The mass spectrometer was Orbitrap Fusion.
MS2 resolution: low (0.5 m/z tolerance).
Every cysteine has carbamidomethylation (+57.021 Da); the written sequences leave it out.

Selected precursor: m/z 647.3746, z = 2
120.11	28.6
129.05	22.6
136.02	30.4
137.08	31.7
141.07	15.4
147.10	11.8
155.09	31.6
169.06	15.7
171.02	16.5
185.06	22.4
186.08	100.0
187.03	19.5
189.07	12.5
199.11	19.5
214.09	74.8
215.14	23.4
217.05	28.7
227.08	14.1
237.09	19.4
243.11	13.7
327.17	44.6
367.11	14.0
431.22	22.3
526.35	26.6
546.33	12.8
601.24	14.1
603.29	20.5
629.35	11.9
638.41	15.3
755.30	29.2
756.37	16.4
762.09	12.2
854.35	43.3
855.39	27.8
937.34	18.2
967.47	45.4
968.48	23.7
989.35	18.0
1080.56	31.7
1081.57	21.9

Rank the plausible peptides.
NVLLVTQHYAK(+8) (0.99)

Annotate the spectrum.
155.09 y1 +K(+8), 526.35 y4 +HYA, 755.30 y6 +TQ, 854.35 y7 +V, 967.47 y8 +L, 1080.56 y9 +L, 214.09 b2 +NV, 327.17 b3 +L, 137.08 y1-H2O, 186.08 a2, 638.41 p-H2O++, 136.02 Imm-Y, 756.37 y6 iso1, 855.39 y7 iso1, 968.48 y8 iso1, 1081.57 y9 iso1

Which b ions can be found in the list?
b2 and b3.